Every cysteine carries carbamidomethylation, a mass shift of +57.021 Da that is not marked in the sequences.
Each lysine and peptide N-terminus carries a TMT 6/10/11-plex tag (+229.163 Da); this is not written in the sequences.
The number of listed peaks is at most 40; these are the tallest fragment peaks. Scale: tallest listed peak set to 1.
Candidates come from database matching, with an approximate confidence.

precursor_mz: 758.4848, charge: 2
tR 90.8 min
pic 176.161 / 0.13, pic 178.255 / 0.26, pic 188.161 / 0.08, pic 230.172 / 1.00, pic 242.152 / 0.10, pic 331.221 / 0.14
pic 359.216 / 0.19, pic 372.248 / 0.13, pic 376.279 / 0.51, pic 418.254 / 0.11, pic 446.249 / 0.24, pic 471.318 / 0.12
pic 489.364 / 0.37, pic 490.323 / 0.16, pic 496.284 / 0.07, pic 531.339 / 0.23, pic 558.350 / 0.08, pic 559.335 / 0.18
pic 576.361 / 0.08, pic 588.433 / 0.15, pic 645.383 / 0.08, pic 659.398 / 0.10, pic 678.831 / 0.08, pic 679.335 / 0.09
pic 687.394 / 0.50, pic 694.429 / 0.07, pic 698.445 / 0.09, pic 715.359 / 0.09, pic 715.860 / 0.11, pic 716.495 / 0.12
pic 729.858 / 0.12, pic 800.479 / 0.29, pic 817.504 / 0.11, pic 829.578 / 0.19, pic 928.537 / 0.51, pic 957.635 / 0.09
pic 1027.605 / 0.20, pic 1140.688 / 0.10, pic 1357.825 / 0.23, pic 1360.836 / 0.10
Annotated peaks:
y1 +K	376.279
y2 +I	489.364
y3 +V	588.433
y4 +Q	716.495
y5 +L	829.578
y6 +Q	957.635
b1 +E	359.216
b2 +S	446.249
b3 +L	559.335
b4 +Q	687.394
b5 +L	800.479
b6 +Q	928.537
b7 +V	1027.605
b8 +I	1140.688
a1	331.221
a2	418.254
a3	531.339
a4	659.398
int. LQ	242.152
cleaved tag	230.172
Candidate: ESLQLQVIK
Certainty: high, 99%
Other contenders: none close
Bond coverage: 8 of 8; Taxon: Desulfitobacterium hafniense

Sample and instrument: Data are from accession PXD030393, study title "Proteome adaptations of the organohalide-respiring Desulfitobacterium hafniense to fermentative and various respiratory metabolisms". The sample analysed here came from Desulfitobacterium hafniense DCB-2. Experimental condition: strain: DCB-2; material: cells; extract: OFF-Gel peptide fraction; fraction: 06. The digest was prepared with trypsin. Peptides were fragmented with HCD and the spectra were recorded on Orbitrap Fusion Lumos.